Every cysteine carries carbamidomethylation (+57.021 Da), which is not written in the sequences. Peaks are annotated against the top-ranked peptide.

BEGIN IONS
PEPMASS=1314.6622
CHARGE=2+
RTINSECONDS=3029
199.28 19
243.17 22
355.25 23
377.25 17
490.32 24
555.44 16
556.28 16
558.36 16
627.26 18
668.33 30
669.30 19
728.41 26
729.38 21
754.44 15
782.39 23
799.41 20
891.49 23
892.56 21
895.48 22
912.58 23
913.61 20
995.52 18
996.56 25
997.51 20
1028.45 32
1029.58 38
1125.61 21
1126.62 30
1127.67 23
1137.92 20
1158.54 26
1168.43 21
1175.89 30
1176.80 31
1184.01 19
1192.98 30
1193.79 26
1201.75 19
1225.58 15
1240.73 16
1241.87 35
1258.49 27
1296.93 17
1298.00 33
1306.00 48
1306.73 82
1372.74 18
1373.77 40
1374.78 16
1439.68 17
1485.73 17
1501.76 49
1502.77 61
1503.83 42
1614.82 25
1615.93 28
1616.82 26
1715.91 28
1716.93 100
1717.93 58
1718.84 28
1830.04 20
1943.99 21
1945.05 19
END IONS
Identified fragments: 377.25 = y(3)+, 490.32 = y(4)+, 627.26 = y(5)+, 728.41 = y(6)+, 891.49 = y(7)+, 1028.45 = y(8)+, 1373.77 = y(11)+, 1502.77 = y(12)+, 1615.93 = y(13)+, 1716.93 = y(14)+, 1830.04 = y(15)+, 1943.99 = y(16)+, 1137.92 = y(19)++, 1201.75 = y(20)++, 355.25 = b(3)+, 799.41 = b(7)+, 912.58 = b(8)+, 1126.62 = b(10)+, 1241.87 = b(21)++, 1240.73 = y(10)-H2O+, 1485.73 = y(12)-NH3+, 668.33 = b(6)-NH3+, 782.39 = b(7)-NH3+, 895.48 = b(8)-NH3+, 995.52 = b(9)-H2O+, 996.56 = b(9)-NH3+, 199.28 = a(2)+, 1258.49 = y(10)+ or y(21)++, 1306.00 = parent-H2O++, 1127.67 = b(10)+ iso1, 1374.78 = y(11)+ iso1, 1503.83 = y(12)+ iso1, 1616.82 = y(13)+ iso1, 1717.93 = y(14)+ iso1, 1945.05 = y(16)+ iso1
ID: LLQNSENITIEN[Deamidated]TEHYTHLVMK (confidence 45%) / LLQNSENITIENTEHYTHLVMK isolated at M+1 (confidence 15%)
A deamidated peptide is hard to tell from a heavier isotope of the unmodified one.

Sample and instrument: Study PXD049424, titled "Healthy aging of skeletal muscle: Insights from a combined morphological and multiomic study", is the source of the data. This one is from Homo sapiens. The peptides result from digestion with trypsin. Run on Orbitrap Fusion Lumos, fragmented with HCD. Fragment m/z values are accurate only to about 0.5.